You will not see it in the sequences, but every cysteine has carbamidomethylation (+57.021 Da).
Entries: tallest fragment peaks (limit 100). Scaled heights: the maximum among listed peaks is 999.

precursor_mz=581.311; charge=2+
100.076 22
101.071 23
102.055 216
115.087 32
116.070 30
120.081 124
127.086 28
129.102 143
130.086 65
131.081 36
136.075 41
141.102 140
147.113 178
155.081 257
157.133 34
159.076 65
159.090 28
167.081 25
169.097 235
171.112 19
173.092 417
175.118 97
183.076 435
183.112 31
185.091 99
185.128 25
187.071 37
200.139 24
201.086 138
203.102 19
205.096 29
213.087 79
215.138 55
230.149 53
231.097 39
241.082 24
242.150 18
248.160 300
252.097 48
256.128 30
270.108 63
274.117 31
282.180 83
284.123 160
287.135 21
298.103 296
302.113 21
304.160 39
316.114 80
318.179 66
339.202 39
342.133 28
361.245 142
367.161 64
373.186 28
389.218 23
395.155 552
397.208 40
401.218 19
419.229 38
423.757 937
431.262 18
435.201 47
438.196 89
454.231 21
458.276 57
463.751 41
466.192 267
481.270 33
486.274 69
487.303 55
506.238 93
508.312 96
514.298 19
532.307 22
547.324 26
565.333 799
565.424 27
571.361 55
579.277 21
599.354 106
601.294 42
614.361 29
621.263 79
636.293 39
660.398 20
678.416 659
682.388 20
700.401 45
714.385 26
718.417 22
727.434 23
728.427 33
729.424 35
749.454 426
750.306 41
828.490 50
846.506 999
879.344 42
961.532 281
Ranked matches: {"EADPALGFLTK": "very strong"}
Formula: C53H84N12O17
Theoretical neutral mass: 1160.6077 Da
Explained intensity: 81%
From protein: Crooked neck protein (Mp_6g08750, A0AAF6BQ02)
Protein's organism: Marchantia polymorpha
What each peak is: {"846.506": "y8", "423.757": "y8^2", "565.333": "y5", "678.416": "y6", "395.155": "b4-18", "183.076": "b2-18", "749.454": "y7", "173.092": "a2", "248.160": "y2", "298.103": "b3-18", "961.532": "y9", "466.192": "b5-18", "169.097": "internal-PA", "102.055": "a1", "147.113": "y1", "284.123": "internal-ADP", "129.102": "y1-18", "361.245": "y3", "141.102": "internal-PA-28", "201.086": "b2", "120.081": "immonium F", "599.354": "internal-PALGFL", "185.091": "internal-DP-28", "508.312": "y4", "282.180": "internal-PAL", "316.114": "b3", "213.087": "internal-DP", "318.179": "internal-LGF", "130.086": "y1-17", "159.076": "internal-AD-28", "215.138": "internal-LT", "230.149": "y2-18", "828.490": "y8-18", "397.208": "internal-DPAL", "636.293": "b7-18", "339.202": "internal-PALG", "419.229": "internal-GFLT", "187.071": "internal-AD", "157.133": "internal-AL-28", "481.270": "y9^2", "205.096": "internal-GF", "547.324": "y5-18", "185.128": "internal-AL", "389.218": "internal-ALGF", "579.277": "b6-18", "171.112": "internal-LG", "431.262": "internal-LGFL", "242.150": "internal-ALG"}

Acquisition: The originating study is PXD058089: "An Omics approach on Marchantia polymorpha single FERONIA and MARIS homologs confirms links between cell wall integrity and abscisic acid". This sample is of Marchantia polymorpha origin. Experimental condition: run type: fraction series; material: thallus with rhizoids; pooled conditions: Tak-1, Tak-2, Mpfer-1, Mpmri-1; extract: strong cation exchange fractionation; fraction: SCX fraction 5. Proteins were proteolysed with trypsin. Acquisition: HCD on Q Exactive Plus.